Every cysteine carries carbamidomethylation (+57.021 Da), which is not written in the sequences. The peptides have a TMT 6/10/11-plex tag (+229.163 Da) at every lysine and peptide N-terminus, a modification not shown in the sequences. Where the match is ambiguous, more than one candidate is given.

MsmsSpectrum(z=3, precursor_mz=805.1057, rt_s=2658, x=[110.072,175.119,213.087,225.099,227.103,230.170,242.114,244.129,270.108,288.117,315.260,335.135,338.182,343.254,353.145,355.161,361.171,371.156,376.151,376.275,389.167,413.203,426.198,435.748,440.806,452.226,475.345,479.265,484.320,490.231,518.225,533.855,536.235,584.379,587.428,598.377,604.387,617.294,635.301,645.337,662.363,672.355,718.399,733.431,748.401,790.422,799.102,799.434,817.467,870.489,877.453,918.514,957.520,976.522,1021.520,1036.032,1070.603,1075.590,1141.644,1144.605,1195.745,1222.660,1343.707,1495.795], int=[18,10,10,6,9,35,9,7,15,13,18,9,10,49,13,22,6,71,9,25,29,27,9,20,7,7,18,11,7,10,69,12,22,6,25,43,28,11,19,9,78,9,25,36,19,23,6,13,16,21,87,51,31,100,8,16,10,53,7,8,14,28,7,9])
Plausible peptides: {"LPYDVTPEQALSHEEVK": "confident"}
Modifications: only the fixed ones; Formula: C103[13C]8H175N23[15N]2O34; Source protein: IQ motif containing GTPase activating protein 1 (Iqgap1, A0A8I6AJK7); Position in protein: 1231-1247; Observed mass: 2412.295 Da; Residues whose order the peaks leave open: P2-D4, P7-E8
Assignments: b6 918.514, b1 343.254, y4 733.431, tag ion 230.170, y6 957.520, y3 604.387, internal DVTP 413.203, y1 376.275, b4 718.399, internal PEQ 355.161, y5 870.489, y5++ 435.748, y11++ 748.401, y2 475.345, Imm-H 110.072, a1 315.260, y16++ 1036.032, b5 817.467, precursor-NH3+++ 799.434, y6++ 479.265, y7 1070.603, internal LSH 338.182, internal PEQA 426.198, y11 1495.795, internal PYD 376.151, b8 1144.605, y8 1141.644, b10 1343.707, precursor-H2O+++ 799.102

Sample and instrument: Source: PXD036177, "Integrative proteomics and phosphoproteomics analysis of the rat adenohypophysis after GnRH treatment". The sample was prepared from Rattus norvegicus. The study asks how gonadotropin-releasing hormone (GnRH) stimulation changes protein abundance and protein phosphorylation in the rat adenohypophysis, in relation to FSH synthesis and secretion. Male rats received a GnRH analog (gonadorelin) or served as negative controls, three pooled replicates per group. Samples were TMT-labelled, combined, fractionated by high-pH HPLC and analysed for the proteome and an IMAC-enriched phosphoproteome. Sample details: material: adenohypophysis; multiplexed conditions: negative control and GnRH (gonadorelin) treated. Proteins were cut into peptides with trypsin. MS instrument: Q Exactive HF | fragmentation: HCD.